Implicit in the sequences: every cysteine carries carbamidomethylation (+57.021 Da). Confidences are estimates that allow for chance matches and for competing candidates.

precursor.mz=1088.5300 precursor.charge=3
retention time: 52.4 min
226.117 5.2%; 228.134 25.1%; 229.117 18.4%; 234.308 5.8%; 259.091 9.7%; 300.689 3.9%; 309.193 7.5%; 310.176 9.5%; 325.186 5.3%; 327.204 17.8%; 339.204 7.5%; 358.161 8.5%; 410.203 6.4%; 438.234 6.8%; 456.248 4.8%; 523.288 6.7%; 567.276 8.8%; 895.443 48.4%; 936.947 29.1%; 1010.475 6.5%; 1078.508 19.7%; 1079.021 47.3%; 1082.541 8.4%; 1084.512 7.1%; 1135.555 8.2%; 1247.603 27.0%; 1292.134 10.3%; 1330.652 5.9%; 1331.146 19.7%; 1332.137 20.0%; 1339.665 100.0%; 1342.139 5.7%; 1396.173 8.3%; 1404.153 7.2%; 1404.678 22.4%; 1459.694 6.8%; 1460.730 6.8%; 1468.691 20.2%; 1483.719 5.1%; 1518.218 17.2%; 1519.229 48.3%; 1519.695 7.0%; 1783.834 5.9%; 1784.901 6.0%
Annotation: 895.443 y7 | 1010.475 y8 +D | 936.947 y15(2+) | 1078.508 y18(2+) +PAD | 1247.603 y21(2+) +PQL | 1339.665 y23(2+) +PS | 1404.153 y24(2+) +E | 1468.691 y25(2+) +E | 1518.218 y26(2+) +V | 228.134 b2 +QV | 327.204 b3 +V | 456.248 b4 +E | 1330.652 y23-H2O(2+) | 1331.146 y23-NH3(2+) | 1459.694 y25-H2O(2+) | 309.193 b3-H2O | 310.176 b3-NH3 | 438.234 b4-H2O | 567.276 b5-H2O | 1082.541 precursor-NH3(3+) | 226.117 int(PQ) | 229.117 int(VE) | 259.091 int(EE) | 339.204 int(PQL) | 358.161 int(VEE) | 410.203 int(PSPQ) | 523.288 int(PSPQL)
Best hit: QVVEEPSPQLPADRFSPEFVDFTAQCLR at M+1
Match confidence: very likely, 90%
Formula: C145H220N38O46S
Calculated monoisotopic mass: 3261.5765 Da
Share of listed intensity explained: 67%
Cleavages seen: 9 of 27
Protein's organism: Homo sapiens
Precursor neutral mass: 3262.568 Da (M+1 peak)

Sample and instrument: In terms of species, the sample is from Homo sapiens. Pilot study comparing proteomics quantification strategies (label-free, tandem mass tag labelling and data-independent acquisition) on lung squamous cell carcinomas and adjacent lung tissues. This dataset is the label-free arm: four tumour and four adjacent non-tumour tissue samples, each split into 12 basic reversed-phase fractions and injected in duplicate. Recorded for this sample: material: lung tissue; clinical group: lung squamous cell carcinoma tumor; method: label-free LC-MS/MS, Q Exactive, basic reversed-phase fractionation; fraction: bRPLC fraction 12. Proteins were digested with trypsin. Tandem mass spectra were obtained by HCD.